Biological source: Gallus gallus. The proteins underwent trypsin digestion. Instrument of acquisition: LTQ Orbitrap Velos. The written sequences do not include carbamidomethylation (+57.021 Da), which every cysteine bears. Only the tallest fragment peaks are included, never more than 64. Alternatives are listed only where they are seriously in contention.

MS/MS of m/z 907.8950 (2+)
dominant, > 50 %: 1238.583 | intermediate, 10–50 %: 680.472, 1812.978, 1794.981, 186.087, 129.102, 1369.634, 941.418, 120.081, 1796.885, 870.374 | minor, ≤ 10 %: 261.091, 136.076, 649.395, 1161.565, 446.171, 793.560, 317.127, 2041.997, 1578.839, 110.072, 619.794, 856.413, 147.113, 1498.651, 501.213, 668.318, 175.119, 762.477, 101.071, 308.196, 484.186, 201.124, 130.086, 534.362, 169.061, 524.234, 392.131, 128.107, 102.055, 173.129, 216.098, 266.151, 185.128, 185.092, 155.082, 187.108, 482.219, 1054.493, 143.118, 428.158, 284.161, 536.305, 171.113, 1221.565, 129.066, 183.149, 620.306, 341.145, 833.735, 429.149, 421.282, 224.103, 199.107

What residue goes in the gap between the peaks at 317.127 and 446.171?
Difference 129.044, in line with glutamate (E) (residue mass 129.043).

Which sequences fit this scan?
{"GQMEMPSLASDSVCFR": "99%"}

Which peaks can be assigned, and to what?
101.071 (Q immonium), 102.055 (E immonium), 120.081 (F immonium), 169.061 (b2-NH3), 173.129 (int SL-CO), 175.119 (y1), 185.092 (int PS), 185.128 (int LA), 186.087 (b2), 187.108 (int SV), 201.124 (int SL), 261.091 (int ME), 317.127 (b3), 392.131 (int MEM), 428.158 (b4-H2O), 429.149 (b4-NH3), 446.171 (b4), 482.219 (y3), 619.794 (y11^2+), 668.318 (y5), 870.374 (y7), 941.418 (y8), 1054.493 (y9), 1221.565 (y11-NH3), 1238.583 (y11), 1369.634 (y12), 1498.651 (y13)

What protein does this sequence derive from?
SON DNA and RNA binding protein (SON, A0A8V0YE42), residues 732 to 747.

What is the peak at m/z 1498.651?
What appears at m/z 1498.651 is y13, namely the last 13 residues (EMPSLASDSVCFR), charge 1+.

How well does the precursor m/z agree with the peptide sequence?
Error -2.4 ppm vs. calculated m/z 907.8971.